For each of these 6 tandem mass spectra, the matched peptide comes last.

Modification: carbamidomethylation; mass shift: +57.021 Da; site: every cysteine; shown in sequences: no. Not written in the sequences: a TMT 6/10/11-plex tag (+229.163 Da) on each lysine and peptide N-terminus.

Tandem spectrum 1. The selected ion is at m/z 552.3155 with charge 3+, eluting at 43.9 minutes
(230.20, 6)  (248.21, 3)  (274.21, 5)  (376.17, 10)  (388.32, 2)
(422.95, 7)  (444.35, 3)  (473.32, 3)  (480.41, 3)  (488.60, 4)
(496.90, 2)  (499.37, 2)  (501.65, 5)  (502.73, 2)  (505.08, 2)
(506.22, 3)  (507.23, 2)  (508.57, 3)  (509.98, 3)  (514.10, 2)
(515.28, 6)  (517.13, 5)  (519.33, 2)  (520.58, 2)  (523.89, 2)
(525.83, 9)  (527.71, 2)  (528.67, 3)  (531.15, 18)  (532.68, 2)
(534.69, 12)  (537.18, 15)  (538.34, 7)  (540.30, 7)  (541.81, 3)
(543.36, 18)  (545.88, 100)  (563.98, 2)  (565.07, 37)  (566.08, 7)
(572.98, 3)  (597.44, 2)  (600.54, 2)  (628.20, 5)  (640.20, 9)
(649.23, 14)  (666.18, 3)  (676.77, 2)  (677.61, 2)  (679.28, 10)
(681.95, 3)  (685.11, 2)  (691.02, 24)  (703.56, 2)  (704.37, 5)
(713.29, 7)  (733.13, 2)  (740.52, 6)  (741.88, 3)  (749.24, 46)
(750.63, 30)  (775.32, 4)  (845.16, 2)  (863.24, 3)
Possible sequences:
- GYDNPSFLRK (95%)
Share of listed intensity explained: 38%
Ions assigned:
(230.20, 6)(unassigned)  (248.21, 3)(unassigned)  (274.21, 5)(unassigned)  (376.17, 10)(y1)  (388.32, 2)(unassigned)
(422.95, 7)(unassigned)  (444.35, 3)(unassigned)  (473.32, 3)(unassigned)  (480.41, 3)(unassigned)  (488.60, 4)(unassigned)
(496.90, 2)(unassigned)  (499.37, 2)(unassigned)  (501.65, 5)(unassigned)  (502.73, 2)(unassigned)  (505.08, 2)(unassigned)
(506.22, 3)(unassigned)  (507.23, 2)(unassigned)  (508.57, 3)(unassigned)  (509.98, 3)(unassigned)  (514.10, 2)(unassigned)
(515.28, 6)(y2-NH3)  (517.13, 5)(unassigned)  (519.33, 2)(unassigned)  (520.58, 2)(unassigned)  (523.89, 2)(unassigned)
(525.83, 9)(unassigned)  (527.71, 2)(unassigned)  (528.67, 3)(unassigned)  (531.15, 18)(unassigned)  (532.68, 2)(unassigned)
(534.69, 12)(unassigned)  (537.18, 15)(a3)  (538.34, 7)(unassigned)  (540.30, 7)(unassigned)  (541.81, 3)(unassigned)
(543.36, 18)(unassigned)  (545.88, 100)(y7++)  (563.98, 2)(unassigned)  (565.07, 37)(b3)  (566.08, 7)(b3 13C)
(572.98, 3)(unassigned)  (597.44, 2)(unassigned)  (600.54, 2)(unassigned)  (628.20, 5)(unassigned)  (640.20, 9)(b9++)
(649.23, 14)(unassigned)  (666.18, 3)(unassigned)  (676.77, 2)(unassigned)  (677.61, 2)(unassigned)  (679.28, 10)(b4)
(681.95, 3)(unassigned)  (685.11, 2)(unassigned)  (691.02, 24)(unassigned)  (703.56, 2)(unassigned)  (704.37, 5)(unassigned)
(713.29, 7)(unassigned)  (733.13, 2)(unassigned)  (740.52, 6)(unassigned)  (741.88, 3)(unassigned)  (749.24, 46)(unassigned)
(750.63, 30)(unassigned)  (775.32, 4)(unassigned)  (845.16, 2)(unassigned)  (863.24, 3)(b6)

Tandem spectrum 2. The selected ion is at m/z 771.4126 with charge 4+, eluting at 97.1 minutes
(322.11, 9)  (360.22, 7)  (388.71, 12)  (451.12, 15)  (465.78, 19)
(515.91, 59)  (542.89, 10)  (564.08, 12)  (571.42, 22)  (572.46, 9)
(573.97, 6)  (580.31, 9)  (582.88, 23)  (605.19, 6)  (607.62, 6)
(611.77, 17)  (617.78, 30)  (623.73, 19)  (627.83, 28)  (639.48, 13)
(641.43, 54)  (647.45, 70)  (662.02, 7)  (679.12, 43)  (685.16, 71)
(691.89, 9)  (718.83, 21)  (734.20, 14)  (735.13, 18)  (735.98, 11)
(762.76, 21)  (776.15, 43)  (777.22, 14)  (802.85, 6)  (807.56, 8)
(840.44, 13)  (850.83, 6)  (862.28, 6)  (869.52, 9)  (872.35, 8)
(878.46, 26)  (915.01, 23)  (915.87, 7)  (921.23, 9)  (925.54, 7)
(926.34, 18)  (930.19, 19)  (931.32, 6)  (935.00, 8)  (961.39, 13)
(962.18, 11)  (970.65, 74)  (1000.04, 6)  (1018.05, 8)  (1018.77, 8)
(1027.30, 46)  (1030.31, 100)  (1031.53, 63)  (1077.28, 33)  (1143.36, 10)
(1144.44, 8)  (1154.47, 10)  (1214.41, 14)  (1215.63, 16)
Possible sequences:
- GGGGFGGGPGPGGLQSGQTIALPAQGLIEFR (99%)
Share of listed intensity explained: 48%
Ions assigned:
(322.11, 9)(y2)  (360.22, 7)(unassigned)  (388.71, 12)(unassigned)  (451.12, 15)(y3)  (465.78, 19)(unassigned)
(515.91, 59)(y9++)  (542.89, 10)(unassigned)  (564.08, 12)(y4)  (571.42, 22)(unassigned)  (572.46, 9)(unassigned)
(573.97, 6)(unassigned)  (580.31, 9)(unassigned)  (582.88, 23)(unassigned)  (605.19, 6)(b5)  (607.62, 6)(y11++)
(611.77, 17)(unassigned)  (617.78, 30)(unassigned)  (623.73, 19)(unassigned)  (627.83, 28)(unassigned)  (639.48, 13)(unassigned)
(641.43, 54)(unassigned)  (647.45, 70)(unassigned)  (662.02, 7)(b6)  (679.12, 43)(unassigned)  (685.16, 71)(unassigned)
(691.89, 9)(b15++)  (718.83, 21)(unassigned)  (734.20, 14)(y6)  (735.13, 18)(b16++)  (735.98, 11)(unassigned)
(762.76, 21)(unassigned)  (776.15, 43)(b8)  (777.22, 14)(b8 13C)  (802.85, 6)(unassigned)  (807.56, 8)(y15++)
(840.44, 13)(unassigned)  (850.83, 6)(y16++)  (862.28, 6)(y7)  (869.52, 9)(unassigned)  (872.35, 8)(unassigned)
(878.46, 26)(b19++)  (915.01, 23)(y17++)  (915.87, 7)(unassigned)  (921.23, 9)(unassigned)  (925.54, 7)(unassigned)
(926.34, 18)(unassigned)  (930.19, 19)(b10)  (931.32, 6)(b10 13C)  (935.00, 8)(b20++)  (961.39, 13)(b21-H2O++)
(962.18, 11)(unassigned)  (970.65, 74)(b21++)  (1000.04, 6)(y19++)  (1018.05, 8)(b22-H2O++)  (1018.77, 8)(unassigned)
(1027.30, 46)(b11)  (1030.31, 100)(y9)  (1031.53, 63)(unassigned)  (1077.28, 33)(y21++)  (1143.36, 10)(y10)
(1144.44, 8)(y10 13C)  (1154.47, 10)(y23++)  (1214.41, 14)(y11)  (1215.63, 16)(unassigned)

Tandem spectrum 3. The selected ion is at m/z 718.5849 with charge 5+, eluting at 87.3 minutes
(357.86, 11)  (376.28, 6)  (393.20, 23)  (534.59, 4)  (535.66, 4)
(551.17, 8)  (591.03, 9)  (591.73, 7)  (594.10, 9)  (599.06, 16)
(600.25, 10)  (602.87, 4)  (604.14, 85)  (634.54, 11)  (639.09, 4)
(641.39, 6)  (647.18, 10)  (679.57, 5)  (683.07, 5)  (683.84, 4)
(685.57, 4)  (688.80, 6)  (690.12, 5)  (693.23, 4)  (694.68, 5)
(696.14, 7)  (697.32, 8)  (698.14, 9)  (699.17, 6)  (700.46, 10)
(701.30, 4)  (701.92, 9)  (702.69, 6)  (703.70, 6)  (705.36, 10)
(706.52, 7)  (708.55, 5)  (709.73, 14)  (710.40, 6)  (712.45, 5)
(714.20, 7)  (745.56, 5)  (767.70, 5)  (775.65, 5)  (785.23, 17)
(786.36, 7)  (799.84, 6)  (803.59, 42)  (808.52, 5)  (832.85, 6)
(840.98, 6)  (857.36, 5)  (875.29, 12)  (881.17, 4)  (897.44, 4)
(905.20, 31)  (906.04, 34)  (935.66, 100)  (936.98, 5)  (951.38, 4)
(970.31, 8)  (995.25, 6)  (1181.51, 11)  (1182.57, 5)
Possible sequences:
- ELQNAPDAIPESGVEPPPLDTAWVEATRK (90%)
Share of listed intensity explained: 51%
Ions assigned:
(357.86, 11)(b4++)  (376.28, 6)(y1)  (393.20, 23)(b5++)  (534.59, 4)(unassigned)  (535.66, 4)(unassigned)
(551.17, 8)(unassigned)  (591.03, 9)(unassigned)  (591.73, 7)(unassigned)  (594.10, 9)(unassigned)  (599.06, 16)(unassigned)
(600.25, 10)(unassigned)  (602.87, 4)(unassigned)  (604.14, 85)(y14+++)  (634.54, 11)(unassigned)  (639.09, 4)(unassigned)
(641.39, 6)(unassigned)  (647.18, 10)(y15+++)  (679.57, 5)(unassigned)  (683.07, 5)(unassigned)  (683.84, 4)(unassigned)
(685.57, 4)(unassigned)  (688.80, 6)(unassigned)  (690.12, 5)(unassigned)  (693.23, 4)(unassigned)  (694.68, 5)(unassigned)
(696.14, 7)(unassigned)  (697.32, 8)(b4-NH3)  (698.14, 9)(unassigned)  (699.17, 6)(unassigned)  (700.46, 10)(unassigned)
(701.30, 4)(unassigned)  (701.92, 9)(unassigned)  (702.69, 6)(unassigned)  (703.70, 6)(unassigned)  (705.36, 10)(unassigned)
(706.52, 7)(unassigned)  (708.55, 5)(unassigned)  (709.73, 14)(unassigned)  (710.40, 6)(unassigned)  (712.45, 5)(unassigned)
(714.20, 7)(b4)  (745.56, 5)(unassigned)  (767.70, 5)(unassigned)  (775.65, 5)(unassigned)  (785.23, 17)(b5)
(786.36, 7)(b5 13C)  (799.84, 6)(unassigned)  (803.59, 42)(y20+++)  (808.52, 5)(unassigned)  (832.85, 6)(unassigned)
(840.98, 6)(unassigned)  (857.36, 5)(unassigned)  (875.29, 12)(unassigned)  (881.17, 4)(unassigned)  (897.44, 4)(unassigned)
(905.20, 31)(y14++)  (906.04, 34)(unassigned)  (935.66, 100)(y24+++)  (936.98, 5)(unassigned)  (951.38, 4)(unassigned)
(970.31, 8)(unassigned)  (995.25, 6)(unassigned)  (1181.51, 11)(b9)  (1182.57, 5)(b9 13C)

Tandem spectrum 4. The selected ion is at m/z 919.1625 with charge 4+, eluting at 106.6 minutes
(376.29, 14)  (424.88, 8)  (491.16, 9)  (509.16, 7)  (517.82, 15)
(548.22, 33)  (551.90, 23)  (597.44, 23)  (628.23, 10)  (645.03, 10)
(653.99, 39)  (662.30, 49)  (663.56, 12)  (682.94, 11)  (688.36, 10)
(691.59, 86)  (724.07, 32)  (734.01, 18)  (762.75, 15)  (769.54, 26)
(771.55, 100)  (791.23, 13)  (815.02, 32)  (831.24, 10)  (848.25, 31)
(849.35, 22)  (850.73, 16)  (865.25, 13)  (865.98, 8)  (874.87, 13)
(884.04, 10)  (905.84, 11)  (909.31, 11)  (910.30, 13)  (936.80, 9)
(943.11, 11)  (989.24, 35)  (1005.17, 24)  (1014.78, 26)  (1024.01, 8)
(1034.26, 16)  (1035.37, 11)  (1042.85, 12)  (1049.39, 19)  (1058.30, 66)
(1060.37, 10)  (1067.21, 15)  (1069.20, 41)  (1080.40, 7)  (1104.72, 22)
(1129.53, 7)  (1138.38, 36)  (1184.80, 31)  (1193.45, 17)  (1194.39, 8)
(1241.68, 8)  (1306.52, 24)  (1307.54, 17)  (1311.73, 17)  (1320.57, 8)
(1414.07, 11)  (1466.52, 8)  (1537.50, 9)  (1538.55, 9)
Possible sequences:
- LDGLYECILCACCSTSCPSYWWNGDK (99%)
Share of listed intensity explained: 49%
Ions assigned:
(376.29, 14)(y1)  (424.88, 8)(y5++)  (491.16, 9)(y2)  (509.16, 7)(unassigned)  (517.82, 15)(y6++)
(548.22, 33)(y3)  (551.90, 23)(unassigned)  (597.44, 23)(unassigned)  (628.23, 10)(b4)  (645.03, 10)(unassigned)
(653.99, 39)(unassigned)  (662.30, 49)(y4)  (663.56, 12)(unassigned)  (682.94, 11)(unassigned)  (688.36, 10)(unassigned)
(691.59, 86)(unassigned)  (724.07, 32)(unassigned)  (734.01, 18)(unassigned)  (762.75, 15)(unassigned)  (769.54, 26)(unassigned)
(771.55, 100)(y10++)  (791.23, 13)(b5)  (815.02, 32)(y11++)  (831.24, 10)(y5-NH3)  (848.25, 31)(y5)
(849.35, 22)(y5 13C)  (850.73, 16)(unassigned)  (865.25, 13)(y12++)  (865.98, 8)(unassigned)  (874.87, 13)(unassigned)
(884.04, 10)(unassigned)  (905.84, 11)(unassigned)  (909.31, 11)(y13++)  (910.30, 13)(unassigned)  (936.80, 9)(unassigned)
(943.11, 11)(unassigned)  (989.24, 35)(y14++)  (1005.17, 24)(unassigned)  (1014.78, 26)(unassigned)  (1024.01, 8)(unassigned)
(1034.26, 16)(y6)  (1035.37, 11)(y6 13C)  (1042.85, 12)(unassigned)  (1049.39, 19)(unassigned)  (1058.30, 66)(unassigned)
(1060.37, 10)(unassigned)  (1067.21, 15)(unassigned)  (1069.20, 41)(y15++)  (1080.40, 7)(b7)  (1104.72, 22)(y16++)
(1129.53, 7)(unassigned)  (1138.38, 36)(unassigned)  (1184.80, 31)(y17++)  (1193.45, 17)(b8)  (1194.39, 8)(b8 13C)
(1241.68, 8)(unassigned)  (1306.52, 24)(b9)  (1307.54, 17)(b9 13C)  (1311.73, 17)(unassigned)  (1320.57, 8)(b20++)
(1414.07, 11)(unassigned)  (1466.52, 8)(b10)  (1537.50, 9)(b11)  (1538.55, 9)(b11 13C)

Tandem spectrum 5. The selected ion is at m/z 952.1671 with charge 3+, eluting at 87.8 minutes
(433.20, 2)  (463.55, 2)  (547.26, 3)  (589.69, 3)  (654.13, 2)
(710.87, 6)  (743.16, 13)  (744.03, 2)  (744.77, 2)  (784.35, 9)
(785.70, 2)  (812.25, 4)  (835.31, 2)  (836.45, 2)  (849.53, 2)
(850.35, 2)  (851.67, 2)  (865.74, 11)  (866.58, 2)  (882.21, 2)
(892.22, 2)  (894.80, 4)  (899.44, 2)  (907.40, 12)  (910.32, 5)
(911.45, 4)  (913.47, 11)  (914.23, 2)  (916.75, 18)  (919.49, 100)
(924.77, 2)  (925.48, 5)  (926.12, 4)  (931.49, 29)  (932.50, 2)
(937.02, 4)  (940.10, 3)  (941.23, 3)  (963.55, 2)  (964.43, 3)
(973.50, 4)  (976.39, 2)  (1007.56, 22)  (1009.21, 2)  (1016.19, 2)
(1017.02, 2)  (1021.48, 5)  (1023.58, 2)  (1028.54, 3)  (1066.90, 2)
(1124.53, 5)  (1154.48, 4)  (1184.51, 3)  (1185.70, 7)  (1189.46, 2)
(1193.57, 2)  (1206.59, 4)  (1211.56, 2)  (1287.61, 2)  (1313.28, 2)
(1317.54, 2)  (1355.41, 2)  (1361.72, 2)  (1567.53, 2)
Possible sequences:
- DKPTYDEIFYTLS[Phospho]PVNGK (99%)
Share of listed intensity explained: 62%
Ions assigned:
(433.20, 2)(y2)  (463.55, 2)(unassigned)  (547.26, 3)(y3)  (589.69, 3)(b6++)  (654.13, 2)(unassigned)
(710.87, 6)(b8++)  (743.16, 13)(y5)  (744.03, 2)(y5 13C)  (744.77, 2)(unassigned)  (784.35, 9)(b9++)
(785.70, 2)(unassigned)  (812.25, 4)(y6-H3PO4)  (835.31, 2)(unassigned)  (836.45, 2)(unassigned)  (849.53, 2)(unassigned)
(850.35, 2)(unassigned)  (851.67, 2)(unassigned)  (865.74, 11)(b10++)  (866.58, 2)(unassigned)  (882.21, 2)(unassigned)
(892.22, 2)(unassigned)  (894.80, 4)(unassigned)  (899.44, 2)(unassigned)  (907.40, 12)(b11-H2O++)  (910.32, 5)(y6)
(911.45, 4)(y6 13C)  (913.47, 11)(unassigned)  (914.23, 2)(unassigned)  (916.75, 18)(b11++)  (919.49, 100)(precursor-H3PO4+++)
(924.77, 2)(unassigned)  (925.48, 5)(y7-H3PO4)  (926.12, 4)(unassigned)  (931.49, 29)(unassigned)  (932.50, 2)(unassigned)
(937.02, 4)(unassigned)  (940.10, 3)(unassigned)  (941.23, 3)(unassigned)  (963.55, 2)(unassigned)  (964.43, 3)(unassigned)
(973.50, 4)(unassigned)  (976.39, 2)(unassigned)  (1007.56, 22)(b13-H3PO4++)  (1009.21, 2)(unassigned)  (1016.19, 2)(unassigned)
(1017.02, 2)(unassigned)  (1021.48, 5)(unassigned)  (1023.58, 2)(unassigned)  (1028.54, 3)(unassigned)  (1066.90, 2)(unassigned)
(1124.53, 5)(y8)  (1154.48, 4)(b15++)  (1184.51, 3)(unassigned)  (1185.70, 7)(unassigned)  (1189.46, 2)(unassigned)
(1193.57, 2)(unassigned)  (1206.59, 4)(y17-H3PO4++)  (1211.56, 2)(unassigned)  (1287.61, 2)(y9)  (1313.28, 2)(unassigned)
(1317.54, 2)(unassigned)  (1355.41, 2)(unassigned)  (1361.72, 2)(unassigned)  (1567.53, 2)(unassigned)

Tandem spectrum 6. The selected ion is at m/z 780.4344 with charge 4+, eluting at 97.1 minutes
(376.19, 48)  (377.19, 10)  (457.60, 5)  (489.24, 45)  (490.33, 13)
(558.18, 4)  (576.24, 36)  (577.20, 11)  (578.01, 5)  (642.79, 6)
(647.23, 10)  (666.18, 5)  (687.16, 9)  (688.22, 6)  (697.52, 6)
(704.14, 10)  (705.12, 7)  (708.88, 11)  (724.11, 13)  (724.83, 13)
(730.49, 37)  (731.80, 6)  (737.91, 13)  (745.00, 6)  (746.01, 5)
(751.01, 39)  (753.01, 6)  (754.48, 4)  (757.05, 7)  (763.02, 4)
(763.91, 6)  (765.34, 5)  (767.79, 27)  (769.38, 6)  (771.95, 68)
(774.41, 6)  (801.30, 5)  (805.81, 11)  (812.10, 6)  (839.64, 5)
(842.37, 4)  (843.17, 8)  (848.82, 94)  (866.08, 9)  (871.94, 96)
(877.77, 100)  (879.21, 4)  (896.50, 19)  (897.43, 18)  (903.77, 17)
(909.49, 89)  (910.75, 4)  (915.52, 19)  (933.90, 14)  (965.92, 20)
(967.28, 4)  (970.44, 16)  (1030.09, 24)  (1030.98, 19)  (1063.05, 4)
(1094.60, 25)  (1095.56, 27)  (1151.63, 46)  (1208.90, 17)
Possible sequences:
- ELLNLTQQDYVNRIEELNQSLK (90%)
Share of listed intensity explained: 21%
Ions assigned:
(376.19, 48)(y1)  (377.19, 10)(y1 13C)  (457.60, 5)(unassigned)  (489.24, 45)(y2)  (490.33, 13)(y2 13C)
(558.18, 4)(unassigned)  (576.24, 36)(y3)  (577.20, 11)(y3 13C)  (578.01, 5)(unassigned)  (642.79, 6)(unassigned)
(647.23, 10)(unassigned)  (666.18, 5)(unassigned)  (687.16, 9)(unassigned)  (688.22, 6)(unassigned)  (697.52, 6)(unassigned)
(704.14, 10)(y4)  (705.12, 7)(unassigned)  (708.88, 11)(unassigned)  (724.11, 13)(unassigned)  (724.83, 13)(unassigned)
(730.49, 37)(unassigned)  (731.80, 6)(unassigned)  (737.91, 13)(unassigned)  (745.00, 6)(unassigned)  (746.01, 5)(unassigned)
(751.01, 39)(unassigned)  (753.01, 6)(unassigned)  (754.48, 4)(unassigned)  (757.05, 7)(unassigned)  (763.02, 4)(unassigned)
(763.91, 6)(unassigned)  (765.34, 5)(unassigned)  (767.79, 27)(unassigned)  (769.38, 6)(unassigned)  (771.95, 68)(unassigned)
(774.41, 6)(unassigned)  (801.30, 5)(unassigned)  (805.81, 11)(unassigned)  (812.10, 6)(unassigned)  (839.64, 5)(unassigned)
(842.37, 4)(unassigned)  (843.17, 8)(unassigned)  (848.82, 94)(unassigned)  (866.08, 9)(unassigned)  (871.94, 96)(unassigned)
(877.77, 100)(unassigned)  (879.21, 4)(unassigned)  (896.50, 19)(b6-NH3)  (897.43, 18)(unassigned)  (903.77, 17)(unassigned)
(909.49, 89)(unassigned)  (910.75, 4)(unassigned)  (915.52, 19)(unassigned)  (933.90, 14)(unassigned)  (965.92, 20)(b14++)
(967.28, 4)(unassigned)  (970.44, 16)(unassigned)  (1030.09, 24)(b15++)  (1030.98, 19)(unassigned)  (1063.05, 4)(unassigned)
(1094.60, 25)(b16++ or y16-H2O++)  (1095.56, 27)(unassigned)  (1151.63, 46)(unassigned)  (1208.90, 17)(unassigned)

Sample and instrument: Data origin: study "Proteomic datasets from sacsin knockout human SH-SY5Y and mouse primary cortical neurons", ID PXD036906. The sample derives from Mus musculus. Digestion was done with trypsin. Dissociation method: CID. Fragment tolerance: 0.5 m/z.